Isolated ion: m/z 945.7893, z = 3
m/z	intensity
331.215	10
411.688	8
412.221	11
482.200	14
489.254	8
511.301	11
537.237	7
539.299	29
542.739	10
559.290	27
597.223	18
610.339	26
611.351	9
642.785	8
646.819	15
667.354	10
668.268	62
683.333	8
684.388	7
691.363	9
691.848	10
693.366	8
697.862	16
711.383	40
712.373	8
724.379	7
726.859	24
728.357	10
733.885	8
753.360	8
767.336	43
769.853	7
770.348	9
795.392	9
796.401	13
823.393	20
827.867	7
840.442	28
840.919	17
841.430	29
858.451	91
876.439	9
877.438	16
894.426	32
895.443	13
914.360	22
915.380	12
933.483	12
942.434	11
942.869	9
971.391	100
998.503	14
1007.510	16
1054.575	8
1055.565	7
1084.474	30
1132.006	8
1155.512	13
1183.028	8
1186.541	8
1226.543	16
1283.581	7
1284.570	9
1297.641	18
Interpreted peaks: {"y3": 331.22, "y4": 482.20, "y5": 597.22, "y6": 668.27, "y7": 767.34, "y8": 914.36, "y9": 971.39, "y10": 1084.47, "y10 2+": 542.74, "y11": 1155.51, "y12": 1226.54, "y13": 1283.58, "y16 2+": 769.85, "b5": 539.30, "b6": 610.34, "b7": 711.38, "b8": 858.45, "b10": 1054.58, "b12": 1297.64, "b7-H2O": 693.37, "b8-H2O": 840.44, "a5": 511.30, "int. PAAAT": 412.22, "int. PAAATF": 559.29, "y16 2+ 13C": 770.35}
Peptide: WLPAAATFPVQDPASGAALGM[Oxidation]VADC[Trioxidation]GVR
Conf.: 0.85
Lower-ranked matches: nothing close
Chemical formula: C123H191N33O40S2 | Calculated monoisotopic mass: 2834.3368 Da | Mass error: +3.3 ppm | Share of listed intensity explained: 59% | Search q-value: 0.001 | Measured neutral mass: 2834.346 Da | Order taken from the database: W1-A5, P9-V10, Q11-D12, P13-S15, G26-R28

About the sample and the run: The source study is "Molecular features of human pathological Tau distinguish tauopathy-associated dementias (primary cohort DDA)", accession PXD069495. Sample organism: Homo sapiens. Sample conditions: material: cerebral cortex; clinical group: chronic traumatic encephalopathy; extract: sarkosyl-insoluble fraction. Proteins were proteolysed with trypsin. Acquisition instrument: timsTOF Pro.